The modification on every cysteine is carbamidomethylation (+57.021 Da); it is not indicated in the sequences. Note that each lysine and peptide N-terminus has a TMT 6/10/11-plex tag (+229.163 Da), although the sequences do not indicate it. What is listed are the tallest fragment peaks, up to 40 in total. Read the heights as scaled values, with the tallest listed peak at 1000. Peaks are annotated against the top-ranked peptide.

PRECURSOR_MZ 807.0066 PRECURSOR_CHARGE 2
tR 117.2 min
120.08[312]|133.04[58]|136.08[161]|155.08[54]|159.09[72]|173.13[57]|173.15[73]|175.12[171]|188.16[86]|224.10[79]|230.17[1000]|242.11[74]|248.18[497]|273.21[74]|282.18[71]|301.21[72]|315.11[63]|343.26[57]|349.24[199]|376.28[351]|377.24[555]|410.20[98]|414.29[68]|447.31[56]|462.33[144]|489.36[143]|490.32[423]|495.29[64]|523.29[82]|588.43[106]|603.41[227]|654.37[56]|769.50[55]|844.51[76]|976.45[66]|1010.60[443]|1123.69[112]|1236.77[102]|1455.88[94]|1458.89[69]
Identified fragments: tag ion 230.17, b1 377.24, y10 1010.60, b2 490.32, Imm-F 120.08, b3 603.41, a1 349.24, y1 175.12, a2 462.33, y11 1123.69, y12 1236.77, internal PGSPA 410.20, internal PGSPAI 523.29, internal PGS-H2O 224.10, b6 844.51, internal PGS 242.11, internal PAI 282.18, y7 769.50, internal PG 155.08
Rank 1: FIIPGSPAIISIR (confidence 90%)
Modified residues: only the fixed ones
Chemical formula: C74[13C]4H130N17[15N]O18
Calculated mass: 1611.9915 Da
Error: +4.4 ppm
Matched intensity: 65%
Backbone bonds with an ion: 5 of 12
Precursor neutral mass: 1611.999 Da

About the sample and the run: The material is from Mus musculus. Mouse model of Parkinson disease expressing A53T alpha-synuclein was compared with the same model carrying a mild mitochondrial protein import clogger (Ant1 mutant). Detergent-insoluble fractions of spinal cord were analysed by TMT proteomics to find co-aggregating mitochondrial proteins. Experimental condition: material: spinal cord, Triton X-100 insoluble fraction; extract: 0.5% Triton X-100 insoluble fraction. Proteins were cut into peptides with trypsin. The mass spectrometer used for acquisition was Orbitrap Fusion Lumos.